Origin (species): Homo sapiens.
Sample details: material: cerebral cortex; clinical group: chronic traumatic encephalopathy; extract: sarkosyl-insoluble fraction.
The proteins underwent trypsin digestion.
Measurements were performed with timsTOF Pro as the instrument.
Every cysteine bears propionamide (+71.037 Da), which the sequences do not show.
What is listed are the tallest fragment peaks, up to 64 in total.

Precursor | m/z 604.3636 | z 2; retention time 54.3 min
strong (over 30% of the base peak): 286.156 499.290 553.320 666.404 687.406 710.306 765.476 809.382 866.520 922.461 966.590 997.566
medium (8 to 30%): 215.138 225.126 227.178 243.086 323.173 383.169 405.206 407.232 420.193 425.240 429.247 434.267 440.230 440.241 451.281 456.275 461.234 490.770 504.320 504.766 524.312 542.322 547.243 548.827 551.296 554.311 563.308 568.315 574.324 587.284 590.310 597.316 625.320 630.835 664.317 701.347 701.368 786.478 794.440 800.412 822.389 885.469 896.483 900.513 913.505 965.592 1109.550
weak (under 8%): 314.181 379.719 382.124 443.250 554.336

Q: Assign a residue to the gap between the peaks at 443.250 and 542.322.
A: Here the gap is 99.072, a match for valine (V) with its residue mass of 99.068.

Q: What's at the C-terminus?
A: Arginine, R.

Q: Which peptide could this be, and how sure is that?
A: ELVTVLLQHR [confident, 99%]

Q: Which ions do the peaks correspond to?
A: 215.138 = a2+; 225.126 = b2-H2O+; 425.240 = b4-H2O+; 440.241 = y3+; 443.250 = b4+; 524.312 = b5-H2O+; 542.322 = b5+; 553.320 = y4+; 666.404 = y5+; 765.476 = y6+; 866.520 = y7+; 965.592 = y8+